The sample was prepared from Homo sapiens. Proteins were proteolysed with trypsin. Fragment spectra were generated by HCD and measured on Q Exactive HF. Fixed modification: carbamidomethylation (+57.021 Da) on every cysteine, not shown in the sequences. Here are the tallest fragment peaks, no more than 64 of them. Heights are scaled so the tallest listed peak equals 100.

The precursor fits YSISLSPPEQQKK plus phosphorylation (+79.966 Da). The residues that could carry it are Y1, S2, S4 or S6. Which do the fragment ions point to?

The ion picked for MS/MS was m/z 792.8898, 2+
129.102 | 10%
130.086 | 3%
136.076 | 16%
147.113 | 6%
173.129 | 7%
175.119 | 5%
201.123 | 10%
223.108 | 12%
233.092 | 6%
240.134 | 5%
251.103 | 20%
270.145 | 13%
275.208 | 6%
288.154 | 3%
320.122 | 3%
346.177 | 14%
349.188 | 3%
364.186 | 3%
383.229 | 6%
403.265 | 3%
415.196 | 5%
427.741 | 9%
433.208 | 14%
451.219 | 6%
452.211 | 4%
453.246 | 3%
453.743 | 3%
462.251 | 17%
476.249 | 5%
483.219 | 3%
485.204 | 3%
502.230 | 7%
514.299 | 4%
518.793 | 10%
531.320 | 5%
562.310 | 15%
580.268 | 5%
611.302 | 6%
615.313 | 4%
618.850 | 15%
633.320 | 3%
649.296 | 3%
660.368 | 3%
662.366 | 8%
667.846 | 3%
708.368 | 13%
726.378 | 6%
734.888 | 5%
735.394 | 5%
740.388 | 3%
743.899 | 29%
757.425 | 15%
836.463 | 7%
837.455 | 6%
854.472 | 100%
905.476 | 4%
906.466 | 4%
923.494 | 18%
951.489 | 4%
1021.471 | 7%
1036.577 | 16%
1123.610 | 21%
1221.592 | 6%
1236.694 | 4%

The site turns out to be S6: YSISLS[Phospho]PPEQQKK. Checked against b4 at 451.219 and y8 at 1021.471: S6 fits, no fit for S4. The ion evidence from b2 at 251.103, b4 at 451.219 and y8 at 1021.471 matches a modified S6 and not a modification on S2. The signal assigned to b2 at 251.103, b4 at 451.219 and y8 at 1021.471 is compatible with S6 and not with Y1.

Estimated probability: 99%
Interpreted peaks:
129.102 y1-H2O
130.086 y1-NH3
136.076 Imm-Y
147.113 y1
173.129 int. SI-CO
201.123 int. SI
223.108 a2
233.092 b2-H2O
251.103 b2
270.145 int. SIS-H2O
275.208 y2
288.154 int. SIS
346.177 b3-H2O
364.186 b3
403.265 y3
427.741 y7 2+
433.208 b4-H2O
451.219 b4
452.211 int. PPEQ
462.251 y8-H3PO4 2+
483.219 int. PEQQ
502.230 y8-H2O 2+
514.299 y4-NH3
518.793 y9-H3PO4 2+
531.320 y4
562.310 y10-H3PO4 2+
611.302 y10 2+
618.850 y11-H3PO4 2+
633.320 b6-H3PO4
660.368 y5
662.366 y12-H3PO4 2+
667.846 y11 2+
708.368 int. PPEQQK
740.388 y6-NH3
743.899 prec-H3PO4 2+
757.425 y6
836.463 y7-H2O
837.455 y7-NH3
854.472 y7
923.494 y8-H3PO4
1021.471 y8
1036.577 y9-H3PO4
1123.610 y10-H3PO4
1221.592 y10
1236.694 y11-H3PO4